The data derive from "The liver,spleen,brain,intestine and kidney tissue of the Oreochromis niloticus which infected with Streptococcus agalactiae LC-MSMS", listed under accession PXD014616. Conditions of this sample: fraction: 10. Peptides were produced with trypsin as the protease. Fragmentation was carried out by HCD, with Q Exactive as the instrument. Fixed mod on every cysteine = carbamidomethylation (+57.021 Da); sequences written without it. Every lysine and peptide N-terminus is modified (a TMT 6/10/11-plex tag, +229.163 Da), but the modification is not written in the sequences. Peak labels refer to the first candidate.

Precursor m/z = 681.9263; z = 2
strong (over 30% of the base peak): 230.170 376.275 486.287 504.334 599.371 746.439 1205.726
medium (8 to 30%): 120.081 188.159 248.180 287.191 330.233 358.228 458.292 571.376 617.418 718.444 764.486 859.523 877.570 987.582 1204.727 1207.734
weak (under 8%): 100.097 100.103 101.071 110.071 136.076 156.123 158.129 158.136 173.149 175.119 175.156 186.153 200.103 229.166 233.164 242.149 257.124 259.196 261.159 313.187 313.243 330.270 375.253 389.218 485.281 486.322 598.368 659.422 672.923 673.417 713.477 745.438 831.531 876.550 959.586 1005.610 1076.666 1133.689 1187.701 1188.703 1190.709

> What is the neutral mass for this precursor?
1361.838 Da; that is (m/z − 1.00728) times 2.

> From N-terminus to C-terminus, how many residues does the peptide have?
The peptide is 8 residues long.

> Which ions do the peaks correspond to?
[(376.28, "y1 +K"), (504.33, "y2 +Q"), (617.42, "y3 +I"), (764.49, "y4 +F"), (877.57, "y5 +L"), (1076.67, "y7 +AQ"), (287.19, "b1 +G"), (358.23, "b2 +A"), (486.29, "b3 +Q"), (599.37, "b4 +L"), (746.44, "b5 +F"), (859.52, "b6 +I"), (987.58, "b7 +Q"), (486.32, "y2-18"), (259.20, "a1"), (330.23, "a2"), (458.29, "a3"), (571.38, "a4"), (718.44, "a5"), (831.53, "a6"), (959.59, "a7"), (672.92, "prec-18^2+"), (673.42, "prec-17^2+"), (200.10, "internal AQ"), (233.16, "internal LF-28"), (242.15, "internal QL"), (261.16, "internal LF"), (313.19, "internal AQL"), (389.22, "internal QLF"), (101.07, "imm. Q"), (120.08, "imm. F"), (230.17, "cleaved tag")]

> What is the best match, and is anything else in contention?
GAQLFIQK
Probability: 0.99

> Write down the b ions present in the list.
b1, b2, b3, b4, b5, b6 and b7.

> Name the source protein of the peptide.
Catalase (CAT, I3K4Z4), residues 570 to 577.

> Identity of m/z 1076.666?
What appears at m/z 1076.666 is y7, namely the last 7 residues (AQLFIQK), charge 1+.